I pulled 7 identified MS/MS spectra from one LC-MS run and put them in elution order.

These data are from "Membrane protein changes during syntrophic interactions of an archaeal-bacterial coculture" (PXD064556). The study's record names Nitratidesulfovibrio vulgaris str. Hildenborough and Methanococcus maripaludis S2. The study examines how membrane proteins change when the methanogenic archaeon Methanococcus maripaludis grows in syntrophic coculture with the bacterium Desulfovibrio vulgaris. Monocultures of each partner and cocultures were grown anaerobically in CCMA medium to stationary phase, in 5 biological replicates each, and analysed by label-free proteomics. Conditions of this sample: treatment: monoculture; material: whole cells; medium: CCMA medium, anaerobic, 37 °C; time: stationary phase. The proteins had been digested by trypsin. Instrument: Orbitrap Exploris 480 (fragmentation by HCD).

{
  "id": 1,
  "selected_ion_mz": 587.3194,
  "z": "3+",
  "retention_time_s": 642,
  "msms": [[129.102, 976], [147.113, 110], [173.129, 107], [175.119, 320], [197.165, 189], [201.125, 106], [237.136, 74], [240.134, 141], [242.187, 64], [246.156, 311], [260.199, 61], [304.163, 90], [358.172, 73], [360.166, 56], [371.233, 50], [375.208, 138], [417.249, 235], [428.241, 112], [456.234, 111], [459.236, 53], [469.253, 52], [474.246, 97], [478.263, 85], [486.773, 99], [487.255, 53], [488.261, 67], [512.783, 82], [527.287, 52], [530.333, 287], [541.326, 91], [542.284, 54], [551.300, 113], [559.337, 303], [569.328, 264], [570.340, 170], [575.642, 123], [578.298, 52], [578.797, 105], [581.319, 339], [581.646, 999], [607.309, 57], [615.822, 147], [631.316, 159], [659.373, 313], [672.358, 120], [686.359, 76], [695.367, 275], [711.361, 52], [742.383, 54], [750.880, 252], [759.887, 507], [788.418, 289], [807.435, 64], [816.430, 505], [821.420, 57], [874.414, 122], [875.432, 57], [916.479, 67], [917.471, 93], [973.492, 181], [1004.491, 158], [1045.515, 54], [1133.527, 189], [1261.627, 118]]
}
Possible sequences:
1. KIEKKESEEELIER, 99%
Chemical formula: C75H130N20O28; Explained intensity: 56%; Order not fixed by the main ion series: none
Interpreted peaks: y1 = 175.12; b2 = 242.19; y2 = 304.16; b3 = 371.23; y3 = 417.25; y7++ = 459.24; b8-NH3++ = 478.26; b8++ = 486.77; y4 = 530.33; b9-H2O++ = 542.28; b9++ = 551.30; precursor-H2O+++ = 581.32; precursor-NH3+++ = 581.65; b10-NH3++ = 607.31; b10++ = 615.82; y10++ = 631.32; y5 = 659.37; b11++ = 672.36; y11-H2O++ = 686.36; y11++ = 695.37; y12-H2O++ = 750.88; y12++ = 759.89; y6 = 788.42; y13-H2O++ = 807.44; y13++ = 816.43; y7 = 917.47; y8 = 1004.49; y9 = 1133.53; y10 = 1261.63

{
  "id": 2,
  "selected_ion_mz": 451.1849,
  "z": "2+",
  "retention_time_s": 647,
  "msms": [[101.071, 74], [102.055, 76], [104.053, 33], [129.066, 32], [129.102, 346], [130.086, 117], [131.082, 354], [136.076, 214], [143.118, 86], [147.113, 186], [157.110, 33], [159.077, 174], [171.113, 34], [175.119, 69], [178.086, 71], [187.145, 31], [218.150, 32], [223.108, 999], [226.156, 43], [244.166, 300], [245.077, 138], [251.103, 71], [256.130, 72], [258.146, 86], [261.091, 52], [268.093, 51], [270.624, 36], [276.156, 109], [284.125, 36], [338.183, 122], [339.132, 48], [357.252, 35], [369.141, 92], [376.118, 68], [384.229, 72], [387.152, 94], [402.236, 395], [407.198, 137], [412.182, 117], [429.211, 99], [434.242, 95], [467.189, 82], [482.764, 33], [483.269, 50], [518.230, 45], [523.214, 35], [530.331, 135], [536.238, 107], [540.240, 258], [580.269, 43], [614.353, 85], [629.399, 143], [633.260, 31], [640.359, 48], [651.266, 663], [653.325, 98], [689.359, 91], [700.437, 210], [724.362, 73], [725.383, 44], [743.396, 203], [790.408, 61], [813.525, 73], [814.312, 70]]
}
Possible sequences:
1. SYDEMEK, 99%
Chemical formula: C37H56N8O16S; Explained intensity: 41%; Order not fixed by the main ion series: S1-Y2
Interpreted peaks: imm E = 102.06; imm M = 104.05; y1-H2O = 129.10; y1-NH3 = 130.09; imm Y = 136.08; y1 = 147.11; a2 = 223.11; b2 = 251.10; y2-H2O = 258.15; y2 = 276.16; internal-DEM = 376.12; y3 = 407.20; y4-H2O = 518.23; y4 = 536.24; y5-H2O = 633.26; y5 = 651.27

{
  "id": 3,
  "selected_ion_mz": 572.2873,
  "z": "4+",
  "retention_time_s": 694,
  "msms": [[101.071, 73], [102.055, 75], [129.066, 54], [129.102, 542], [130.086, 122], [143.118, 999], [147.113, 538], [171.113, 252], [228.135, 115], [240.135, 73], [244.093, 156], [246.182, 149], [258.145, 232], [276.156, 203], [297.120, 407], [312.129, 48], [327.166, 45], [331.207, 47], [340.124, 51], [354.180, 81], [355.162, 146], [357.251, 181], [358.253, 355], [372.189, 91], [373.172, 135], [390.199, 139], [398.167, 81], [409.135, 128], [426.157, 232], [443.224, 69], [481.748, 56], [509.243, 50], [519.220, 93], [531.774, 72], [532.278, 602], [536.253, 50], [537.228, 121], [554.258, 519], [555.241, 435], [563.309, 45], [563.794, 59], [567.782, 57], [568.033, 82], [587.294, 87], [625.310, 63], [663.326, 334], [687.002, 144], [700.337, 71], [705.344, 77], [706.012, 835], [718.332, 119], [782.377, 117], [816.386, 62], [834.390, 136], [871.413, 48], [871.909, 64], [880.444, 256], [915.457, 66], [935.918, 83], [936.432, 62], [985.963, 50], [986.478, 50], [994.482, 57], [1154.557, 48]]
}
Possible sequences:
1. GLGAGGNPVKGEESAKENSEEVK, 99%
Chemical formula: C94H156N28O38; Explained intensity: 57%; Order not fixed by the main ion series: G1-L2, G5-N7, P8-V9, G11-E12, E13-A15, N18-E21
Interpreted peaks: internal-GA-CO = 101.07; imm E = 102.06; internal-GA = 129.07; y1-H2O = 129.10; y1-NH3 = 130.09; a2 = 143.12; y1 = 147.11; b2 = 171.11; b3 = 228.14; internal-KE-H2O = 240.14; internal-EN = 244.09; y2 = 246.18; internal-KE = 258.15; internal-KEN-H2O = 354.18; internal-KEN = 372.19; internal-AKEN = 443.22; y8++ = 481.75; b7-H2O = 509.24; precursor-H2O++++ = 567.78; precursor-NH3++++ = 568.03; y16+++ = 587.29; y11++ = 625.31; y19+++ = 663.33; y20+++ = 687.00; y6 = 705.34; y21+++ = 706.01; y13++ = 718.33; y14++ = 782.38; y7-H2O = 816.39; y7 = 834.39; y16++ = 880.44; y19-NH3++ = 985.96; y19++ = 994.48

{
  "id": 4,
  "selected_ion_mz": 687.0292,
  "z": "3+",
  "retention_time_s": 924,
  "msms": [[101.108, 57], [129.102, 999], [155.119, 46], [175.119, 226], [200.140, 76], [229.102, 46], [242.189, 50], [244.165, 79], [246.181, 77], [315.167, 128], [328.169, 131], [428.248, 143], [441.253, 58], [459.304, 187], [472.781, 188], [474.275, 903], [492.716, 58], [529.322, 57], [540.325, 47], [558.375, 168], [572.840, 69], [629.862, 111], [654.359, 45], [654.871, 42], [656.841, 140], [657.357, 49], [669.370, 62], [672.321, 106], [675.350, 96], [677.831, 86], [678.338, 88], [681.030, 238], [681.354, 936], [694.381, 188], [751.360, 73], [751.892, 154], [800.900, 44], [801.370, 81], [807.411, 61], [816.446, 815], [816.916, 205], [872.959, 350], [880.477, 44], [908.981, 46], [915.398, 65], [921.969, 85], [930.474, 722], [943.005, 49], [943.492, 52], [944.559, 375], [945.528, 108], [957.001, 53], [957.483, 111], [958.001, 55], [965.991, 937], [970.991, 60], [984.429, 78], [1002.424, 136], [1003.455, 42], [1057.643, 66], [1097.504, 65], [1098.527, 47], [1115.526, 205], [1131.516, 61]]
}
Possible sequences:
1. KADIEDENSLKEEVGVKR, 99%
Chemical formula: C86H147N25O33; Explained intensity: 68%; Order not fixed by the main ion series: G15-K17
Interpreted peaks: a1 = 101.11; y1 = 175.12; b2 = 200.14; internal-LK = 242.19; b3 = 315.17; b4 = 428.25; y4 = 459.30; y8++ = 472.78; b9-H2O++ = 492.72; y9++ = 529.32; y5 = 558.38; y10++ = 572.84; y11++ = 629.86; b6 = 672.32; b12-H2O++ = 677.83; b12-H2O++ M+1 = 678.34; precursor-H2O+++ = 681.03; precursor-NH3+++ = 681.35; y12++ = 694.38; b13++ = 751.36; y13++ = 751.89; b14++ = 800.90; b7 = 801.37; y14-H2O++ = 807.41; y7 = 816.45; y15++ = 872.96; b8 = 915.40; y16-NH3++ = 921.97; y16++ = 930.47; y8 = 944.56; y17-H2O++ = 957.00; y17-NH3++ = 957.48; y17++ = 965.99; b9-H2O = 984.43; b9 = 1002.42; y9 = 1057.64; b10-H2O = 1097.50; b10 = 1115.53

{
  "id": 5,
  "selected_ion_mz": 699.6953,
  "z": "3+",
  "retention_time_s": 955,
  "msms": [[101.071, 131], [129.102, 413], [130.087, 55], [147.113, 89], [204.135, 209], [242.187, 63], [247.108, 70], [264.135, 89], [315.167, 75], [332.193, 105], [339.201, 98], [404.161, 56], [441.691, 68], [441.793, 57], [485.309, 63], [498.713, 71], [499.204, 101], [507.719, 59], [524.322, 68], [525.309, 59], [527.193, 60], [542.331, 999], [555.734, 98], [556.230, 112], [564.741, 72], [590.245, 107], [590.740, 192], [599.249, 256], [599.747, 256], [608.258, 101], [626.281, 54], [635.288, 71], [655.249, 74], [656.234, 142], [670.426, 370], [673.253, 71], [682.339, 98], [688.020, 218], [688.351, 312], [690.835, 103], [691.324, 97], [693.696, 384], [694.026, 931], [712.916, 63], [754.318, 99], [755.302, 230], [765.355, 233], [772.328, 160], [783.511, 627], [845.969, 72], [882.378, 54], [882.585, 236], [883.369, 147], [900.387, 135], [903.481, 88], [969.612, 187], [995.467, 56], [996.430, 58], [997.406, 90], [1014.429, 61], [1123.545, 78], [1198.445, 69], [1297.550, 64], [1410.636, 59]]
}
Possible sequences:
1. QYDHEVQNNSVIKPLQGK, 99%
Chemical formula: C91H145N27O30; Explained intensity: 79%; Order not fixed by the main ion series: Q1-Y2, H4-E5, P14-L15
Interpreted peaks: a1 = 101.07; y1-H2O = 129.10; y1-NH3 = 130.09; y1 = 147.11; y2 = 204.14; internal-IK = 242.19; a2 = 264.14; y3-NH3 = 315.17; y3 = 332.19; internal-PLQ = 339.20; b7-H2O++ = 441.69; y8++ = 441.79; y9++ = 485.31; b8-H2O++ = 498.71; b8-NH3++ = 499.20; b8++ = 507.72; y5-NH3 = 525.31; b4-NH3 = 527.19; y5 = 542.33; b9-H2O++ = 555.73; b9-NH3++ = 556.23; b9++ = 564.74; b10-H2O++ = 599.25; b10-NH3++ = 599.75; b10++ = 608.26; b5-H2O = 655.25; b5-NH3 = 656.23; y6 = 670.43; b5 = 673.25; precursor-H2O+++ = 693.70; precursor-NH3+++ = 694.03; y13++ = 712.92; b6-H2O = 754.32; b6-NH3 = 755.30; b6 = 772.33; y7 = 783.51; y15++ = 845.97; b7-H2O = 882.38; y8 = 882.59; b7 = 900.39; y16++ = 903.48; y9 = 969.61; b8-NH3 = 997.41; b8 = 1014.43; b11-NH3 = 1297.55; b12-NH3 = 1410.64

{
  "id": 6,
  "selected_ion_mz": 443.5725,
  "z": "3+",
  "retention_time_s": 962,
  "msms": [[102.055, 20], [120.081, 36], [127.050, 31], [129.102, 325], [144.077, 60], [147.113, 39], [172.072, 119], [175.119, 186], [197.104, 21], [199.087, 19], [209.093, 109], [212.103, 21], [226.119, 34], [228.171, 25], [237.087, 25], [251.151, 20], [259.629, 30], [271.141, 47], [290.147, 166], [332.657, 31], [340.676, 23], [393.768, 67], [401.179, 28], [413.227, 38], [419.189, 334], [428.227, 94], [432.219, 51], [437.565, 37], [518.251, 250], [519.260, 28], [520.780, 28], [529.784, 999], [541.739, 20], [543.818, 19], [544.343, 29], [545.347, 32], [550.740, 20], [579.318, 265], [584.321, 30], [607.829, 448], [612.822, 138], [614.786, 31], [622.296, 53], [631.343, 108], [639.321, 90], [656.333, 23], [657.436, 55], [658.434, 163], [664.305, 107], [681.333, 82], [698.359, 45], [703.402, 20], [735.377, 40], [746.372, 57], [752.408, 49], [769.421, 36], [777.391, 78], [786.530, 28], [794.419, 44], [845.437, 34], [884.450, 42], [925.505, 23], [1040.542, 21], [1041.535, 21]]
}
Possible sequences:
1. NGVGRVDIVEDR, 99%
Chemical formula: C54H93N19O20; Explained intensity: 59%; Order not fixed by the main ion series: G4-R5
Interpreted peaks: imm E = 102.06; a2 = 144.08; b2 = 172.07; y1 = 175.12; y4++ = 259.63; b3 = 271.14; y2 = 290.15; b7-H2O++ = 340.68; y3-H2O = 401.18; y3 = 419.19; internal-GRVD = 428.23; precursor-H2O+++ = 437.57; y9-H2O++ = 520.78; y9++ = 529.78; y10++ = 579.32; y11++ = 607.83; y5 = 631.34; b7-NH3 = 681.33; b7 = 698.36; y6 = 746.37; b8-NH3 = 794.42; y7 = 845.44; y9-H2O = 1040.54; y9-NH3 = 1041.54

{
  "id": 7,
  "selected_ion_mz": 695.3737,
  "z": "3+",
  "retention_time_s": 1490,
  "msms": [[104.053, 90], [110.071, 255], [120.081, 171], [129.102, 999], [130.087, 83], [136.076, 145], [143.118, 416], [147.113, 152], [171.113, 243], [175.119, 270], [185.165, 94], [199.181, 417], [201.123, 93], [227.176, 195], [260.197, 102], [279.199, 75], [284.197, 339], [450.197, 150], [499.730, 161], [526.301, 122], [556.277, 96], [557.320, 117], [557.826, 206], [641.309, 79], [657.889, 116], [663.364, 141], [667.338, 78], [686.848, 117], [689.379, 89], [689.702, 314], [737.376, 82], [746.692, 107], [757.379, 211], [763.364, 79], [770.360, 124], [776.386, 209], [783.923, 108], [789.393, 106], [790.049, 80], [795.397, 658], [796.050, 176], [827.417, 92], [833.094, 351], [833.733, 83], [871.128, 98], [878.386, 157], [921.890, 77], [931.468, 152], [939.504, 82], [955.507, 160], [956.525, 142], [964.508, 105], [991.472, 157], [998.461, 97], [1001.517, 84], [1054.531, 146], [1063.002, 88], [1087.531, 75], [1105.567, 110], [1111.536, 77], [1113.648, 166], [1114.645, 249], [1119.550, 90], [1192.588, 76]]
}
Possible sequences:
1. MMVRHDEVLTSVELIRR, 90%
Chemical formula: C88H154N28O26S2; Explained intensity: 20%; Order not fixed by the main ion series: M1-R4, H5-D6, T10-E13, L14-R16
Interpreted peaks: imm M = 104.05; imm H = 110.07; y1 = 175.12; y4++ = 279.20; b7++ = 450.20; b8++ = 499.73; b9++ = 556.28; b11-H2O++ = 641.31; y11++ = 657.89; precursor-H2O+++ = 689.38; precursor-NH3+++ = 689.70; y13++ = 783.92; b16++ = 955.51; b8 = 998.46; b9 = 1111.54
Probably co-isolated: GLLLGGPGNTKNEFAEKDYLHHELK/4 at m/z 695.87, with y1 = 147.11; b2 = 171.11; y2 = 260.20; b3 = 284.20; y4 = 526.30; y7 = 939.50; y8 = 1054.53